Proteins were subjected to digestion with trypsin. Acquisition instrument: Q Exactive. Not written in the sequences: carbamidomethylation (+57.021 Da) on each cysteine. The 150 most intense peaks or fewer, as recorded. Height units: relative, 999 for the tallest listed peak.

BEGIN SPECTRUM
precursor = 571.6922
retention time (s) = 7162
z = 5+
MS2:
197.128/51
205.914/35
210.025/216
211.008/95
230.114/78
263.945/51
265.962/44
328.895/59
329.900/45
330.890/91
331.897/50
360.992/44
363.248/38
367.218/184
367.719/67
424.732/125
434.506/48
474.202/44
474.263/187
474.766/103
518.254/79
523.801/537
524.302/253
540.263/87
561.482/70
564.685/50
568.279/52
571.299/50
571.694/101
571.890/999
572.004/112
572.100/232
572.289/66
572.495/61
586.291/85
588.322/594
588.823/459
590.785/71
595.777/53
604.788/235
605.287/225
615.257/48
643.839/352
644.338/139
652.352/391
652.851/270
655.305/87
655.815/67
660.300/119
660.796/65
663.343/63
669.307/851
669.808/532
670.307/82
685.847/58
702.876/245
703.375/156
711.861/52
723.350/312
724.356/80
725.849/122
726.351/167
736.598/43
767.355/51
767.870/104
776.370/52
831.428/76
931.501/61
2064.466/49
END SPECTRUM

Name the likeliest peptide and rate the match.
NTVRDHPTTGEELTQEVVDTIRTSR
Reliability: 0.99

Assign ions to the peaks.
230.114 is internal-TQ | 367.218 is y6²⁺ | 367.719 is y6²⁺ iso1 | 424.732 is y7²⁺ | 474.263 is y8²⁺ | 474.766 is y8²⁺ iso1 | 523.801 is y9²⁺ | 524.302 is y9²⁺ iso1 | 540.263 is b10²⁺ | 568.279 is precursor-NH3⁵⁺ | 571.694 is precursor⁵⁺ | 586.291 is b5 | 588.322 is y10²⁺ | 588.823 is y10²⁺ iso1 | 595.777 is b11-H2O²⁺ | 604.788 is b11²⁺ | 605.287 is b11²⁺ iso1 | 615.257 is internal-PTTGEE | 643.839 is y11-NH3²⁺ | 644.338 is y11-NH3²⁺ iso1 | 652.352 is y11²⁺ | 652.851 is y11²⁺ iso1 | 660.300 is b12-H2O²⁺ | 660.796 is b12-H2O²⁺ iso1 | 669.307 is b12²⁺ | 669.808 is b12²⁺ iso1 | 670.307 is b12²⁺ iso2 | 702.876 is y12²⁺ | 703.375 is y12²⁺ iso1 | 723.350 is b6 | 724.356 is b6 iso1 | 725.849 is b13²⁺ | 726.351 is b13²⁺ iso1 | 776.370 is b14²⁺

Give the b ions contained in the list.
b5, b6, b10, b11, b12, b13 and b14.

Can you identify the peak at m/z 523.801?
Ion y9²⁺ is the peak at m/z 523.801: the last 9 residues (VVDTIRTSR), charge 2+.

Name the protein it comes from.
Uncharacterized protein (C3747_136g108, A0A2V2W9E3, Trypanosoma cruzi), residues 334 to 358; number of other genes with the same peptide: 3.

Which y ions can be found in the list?
y6, y7, y8, y9, y10, y11 and y12.